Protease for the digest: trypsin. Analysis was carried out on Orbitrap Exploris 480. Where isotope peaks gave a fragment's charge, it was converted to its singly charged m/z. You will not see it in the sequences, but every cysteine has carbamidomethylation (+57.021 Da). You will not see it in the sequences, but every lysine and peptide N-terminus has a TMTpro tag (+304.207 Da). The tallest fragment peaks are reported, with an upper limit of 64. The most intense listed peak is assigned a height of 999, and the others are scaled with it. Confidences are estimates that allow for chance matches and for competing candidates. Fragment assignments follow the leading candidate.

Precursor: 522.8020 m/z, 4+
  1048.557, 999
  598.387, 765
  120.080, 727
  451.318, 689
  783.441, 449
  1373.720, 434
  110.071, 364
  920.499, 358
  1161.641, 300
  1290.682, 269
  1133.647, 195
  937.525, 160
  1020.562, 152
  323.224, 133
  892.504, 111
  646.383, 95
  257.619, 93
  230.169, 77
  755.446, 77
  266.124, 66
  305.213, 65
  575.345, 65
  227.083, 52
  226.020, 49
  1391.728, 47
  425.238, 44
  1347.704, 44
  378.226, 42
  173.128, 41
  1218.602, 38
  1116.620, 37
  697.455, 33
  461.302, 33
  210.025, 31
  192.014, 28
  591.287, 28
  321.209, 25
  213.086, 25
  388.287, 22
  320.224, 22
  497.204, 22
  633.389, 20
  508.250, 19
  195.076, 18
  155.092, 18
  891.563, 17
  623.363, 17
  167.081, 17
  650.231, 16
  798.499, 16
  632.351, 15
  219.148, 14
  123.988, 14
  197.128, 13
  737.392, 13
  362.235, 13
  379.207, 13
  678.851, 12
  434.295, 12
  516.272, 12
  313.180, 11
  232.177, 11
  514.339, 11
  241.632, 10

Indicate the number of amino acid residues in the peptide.
Peptide length = 13 residues.

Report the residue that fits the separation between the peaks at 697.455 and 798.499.
A residue mass of 101.048, that of threonine (T), matches the observed gap of 101.044.

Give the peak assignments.
  451.318 y1 +K
  598.387 y2 +F
  697.455 y3 +V
  798.499 y4 +T
  362.235 b1 +G
  461.302 b2 +V
  575.345 b3 +N
  646.383 b4 +A
  783.441 b5 +H
  920.499 b6 +H
  1048.557 b7 +Q
  1161.641 b8 +I
  1290.682 b9 +E
  1391.728 b10 +T
  434.295 y1-17
  516.272 b7-17^2
  1373.720 b10-18
  737.392 b11-17^2
  755.446 a5
  892.504 a6
  1020.562 a7
  1133.647 a8
  266.124 internal HQ
  379.207 internal HQI
  508.250 internal HQIE
  110.071 immonium H
  120.080 immonium F
  305.213 tag ion

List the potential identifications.
GVNAHHQIETVFK
Conf.: 0.99

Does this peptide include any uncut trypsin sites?
None were missed.